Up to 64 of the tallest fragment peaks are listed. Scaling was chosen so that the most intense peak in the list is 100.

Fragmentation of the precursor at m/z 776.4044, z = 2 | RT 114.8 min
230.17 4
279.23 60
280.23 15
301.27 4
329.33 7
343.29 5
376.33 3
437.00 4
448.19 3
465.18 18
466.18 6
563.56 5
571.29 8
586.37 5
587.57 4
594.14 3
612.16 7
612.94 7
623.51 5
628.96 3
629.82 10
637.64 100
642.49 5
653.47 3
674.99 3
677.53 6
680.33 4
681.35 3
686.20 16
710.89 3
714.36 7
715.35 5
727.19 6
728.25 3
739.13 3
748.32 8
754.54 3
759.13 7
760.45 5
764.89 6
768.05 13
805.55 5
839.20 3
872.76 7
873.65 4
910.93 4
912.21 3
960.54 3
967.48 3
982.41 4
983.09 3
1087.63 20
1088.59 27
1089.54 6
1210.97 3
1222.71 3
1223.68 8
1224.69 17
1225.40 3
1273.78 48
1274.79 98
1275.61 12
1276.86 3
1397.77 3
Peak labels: {"y2": 279.23, "y3": 465.18, "y5": 680.33, "b1": 301.27, "b4": 586.37, "b5": 714.36, "b7": 872.76, "b9": 1087.63, "b10": 1273.78, "b6-NH3": 754.54, "y3 iso1": 466.18, "b7 iso1": 873.65}
Peptide: (+229.16)-AATIQGTSQWPY, 99%
Mods: a TMT 6/10/11-plex tag on the N-terminus
Molecular formula: C68[13C]4H107N16[15N]O21
Theoretical neutral mass: 1550.7932 Da
Precursor mass error: +0.7 ppm
Species: Paratrimastix pyriformis
Precursor neutral mass: 1550.794 Da
Peptide ends: one end was not made by the enzyme
Order taken from the database: A2-I4, G6-T7, S8-Q9, P11-Y12

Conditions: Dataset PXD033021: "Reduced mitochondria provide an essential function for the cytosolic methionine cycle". Species of origin: Paratrimastix pyriformis. The sample: material: cells; tmt channels: differential centrifugation subcellular fractions (LOPIT). The protein sample was treated with trypsin for digestion. Instrument: Orbitrap Fusion, CID. Fragment masses are of low resolution, good to about 0.5 m/z.